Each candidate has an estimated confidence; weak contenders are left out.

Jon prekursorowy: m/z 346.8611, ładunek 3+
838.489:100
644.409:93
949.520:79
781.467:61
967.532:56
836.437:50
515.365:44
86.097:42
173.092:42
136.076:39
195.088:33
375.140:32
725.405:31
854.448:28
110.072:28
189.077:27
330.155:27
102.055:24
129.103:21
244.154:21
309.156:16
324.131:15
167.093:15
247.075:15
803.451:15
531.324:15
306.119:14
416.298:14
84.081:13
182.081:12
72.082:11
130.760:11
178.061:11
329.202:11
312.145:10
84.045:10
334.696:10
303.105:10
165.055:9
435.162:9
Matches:
1. AEGHEVKRL [99%]
Explained intensity: 63%
Bond coverage: 6 of 8
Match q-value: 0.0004
Protein match: Serine/threonine-protein phosphatase 4 regulatory subunit 2 (PPP4R2, Q9NY27)
Residues: 240-248
Species: Homo sapiens
Observed mass: 1037.561 Da
Order taken from the database: K7-L9
Assigned peaks: 416.298 [y3], 515.365 [y4], 644.409 [y5], 781.467 [y6], 838.489 [y7], 967.532 [y8], 312.145 [b6^2+], 949.520 [y8-H2O], 173.092 [a2], 167.093 [int GH-CO], 195.088 [int GH], 306.119 [int EGH-H2O], 324.131 [int EGH], 72.082 [V immonium], 84.045 [E-H2O immonium], 84.081 [K-NH3 immonium], 86.097 [L/I immonium], 102.055 [E immonium], 110.072 [H immonium]

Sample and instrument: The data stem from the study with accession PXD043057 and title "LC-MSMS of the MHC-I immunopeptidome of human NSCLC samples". Sample organism: Homo sapiens. Protease digestion: not performed. Run on orbitrap.